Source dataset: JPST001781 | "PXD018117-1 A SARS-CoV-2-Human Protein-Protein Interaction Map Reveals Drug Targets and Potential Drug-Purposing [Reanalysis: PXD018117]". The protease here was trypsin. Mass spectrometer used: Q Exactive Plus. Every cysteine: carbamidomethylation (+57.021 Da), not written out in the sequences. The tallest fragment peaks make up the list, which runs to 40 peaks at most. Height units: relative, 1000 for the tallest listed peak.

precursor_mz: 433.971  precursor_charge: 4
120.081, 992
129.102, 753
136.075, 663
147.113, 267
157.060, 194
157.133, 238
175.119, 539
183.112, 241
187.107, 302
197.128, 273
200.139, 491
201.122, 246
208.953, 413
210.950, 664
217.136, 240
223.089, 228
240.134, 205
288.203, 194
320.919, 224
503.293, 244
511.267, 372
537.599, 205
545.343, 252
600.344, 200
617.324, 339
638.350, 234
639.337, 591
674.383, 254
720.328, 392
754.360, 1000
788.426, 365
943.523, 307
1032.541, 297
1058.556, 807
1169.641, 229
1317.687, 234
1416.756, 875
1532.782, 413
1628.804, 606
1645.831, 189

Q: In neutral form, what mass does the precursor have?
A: Neutral mass: 1731.855 Da; formula: (m/z − 1.00728) × 4.

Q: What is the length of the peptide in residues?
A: Its length is 14 residues.

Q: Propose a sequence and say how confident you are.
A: SNDVREPFNEEKLR [99%]

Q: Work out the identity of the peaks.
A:
mz,ion
120.081,F immonium
1416.756,y11
1628.804,y13-NH3
175.119,y1
200.139,y3-NH3++
511.267,y12+++
788.426,y6
1032.541,y8
674.383,y5
545.343,y4
1317.687,y10
288.203,y2
1645.831,y13